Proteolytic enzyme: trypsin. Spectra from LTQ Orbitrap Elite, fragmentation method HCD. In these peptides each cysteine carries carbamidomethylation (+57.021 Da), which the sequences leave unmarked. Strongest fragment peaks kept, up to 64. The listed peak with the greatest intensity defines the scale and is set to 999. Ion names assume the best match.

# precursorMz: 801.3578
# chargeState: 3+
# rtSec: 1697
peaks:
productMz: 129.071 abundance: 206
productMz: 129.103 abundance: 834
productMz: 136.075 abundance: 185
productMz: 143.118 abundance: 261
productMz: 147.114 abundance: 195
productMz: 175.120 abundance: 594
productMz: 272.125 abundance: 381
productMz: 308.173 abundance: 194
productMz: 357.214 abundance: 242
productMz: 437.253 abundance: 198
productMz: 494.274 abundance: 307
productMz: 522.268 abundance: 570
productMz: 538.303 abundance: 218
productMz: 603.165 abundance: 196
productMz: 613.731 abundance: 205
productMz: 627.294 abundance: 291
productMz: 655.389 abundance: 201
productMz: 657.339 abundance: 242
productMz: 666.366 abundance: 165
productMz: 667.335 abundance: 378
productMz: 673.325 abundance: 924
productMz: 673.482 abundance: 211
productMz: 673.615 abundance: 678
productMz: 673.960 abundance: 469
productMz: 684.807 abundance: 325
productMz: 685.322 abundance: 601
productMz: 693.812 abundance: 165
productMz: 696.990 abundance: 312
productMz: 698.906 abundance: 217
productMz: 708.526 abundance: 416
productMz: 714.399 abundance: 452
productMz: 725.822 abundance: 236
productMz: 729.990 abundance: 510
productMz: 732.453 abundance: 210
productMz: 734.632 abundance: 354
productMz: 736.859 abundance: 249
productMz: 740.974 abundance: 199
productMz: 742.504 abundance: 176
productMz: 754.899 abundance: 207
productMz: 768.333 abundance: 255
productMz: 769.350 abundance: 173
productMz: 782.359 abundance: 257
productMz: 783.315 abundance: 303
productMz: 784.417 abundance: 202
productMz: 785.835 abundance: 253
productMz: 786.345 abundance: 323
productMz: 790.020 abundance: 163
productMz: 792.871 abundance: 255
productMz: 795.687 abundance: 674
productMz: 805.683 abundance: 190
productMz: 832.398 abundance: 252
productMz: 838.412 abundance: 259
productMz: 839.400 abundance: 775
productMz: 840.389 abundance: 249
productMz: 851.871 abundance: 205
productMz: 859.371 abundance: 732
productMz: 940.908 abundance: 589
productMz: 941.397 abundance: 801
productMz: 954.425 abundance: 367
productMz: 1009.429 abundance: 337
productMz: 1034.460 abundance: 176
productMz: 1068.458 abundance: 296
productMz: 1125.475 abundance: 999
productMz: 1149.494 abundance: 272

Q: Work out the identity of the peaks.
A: y1 +R at 175.12 | y3 +YV at 437.25 | y4 +T at 538.30 | y5 +Q(+0.98) at 667.34 | y6 +D at 782.36 | y7 +G at 839.40 | y8 +D at 954.43 | y9 +N at 1068.46 | y10 +G at 1125.48 | y11^2+ +K at 627.29 | y12^2+ +D at 684.81 | y14^2+ +SD at 785.84 | y15^2+ +F at 859.37 | y16^2+ +Y at 940.91 | y17^2+ +H at 1009.43 | y19^3+ +GL at 729.99 | y20^3+ +D at 768.33 | b3 +VDG at 272.13 | b5 +LH at 522.27 | b6 +Y at 685.32 | b7 +F at 832.40 | b9 +SD at 1034.46 | b10 +D at 1149.49 | a5 at 494.27 | a6 at 657.34 | parent-17^3+ at 795.69 | int. GLH at 308.17 | imm Y at 136.08

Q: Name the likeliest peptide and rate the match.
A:
#1 VDGLHYFSDDKGNDGDQ(+0.98)TYVR (confidence 95%)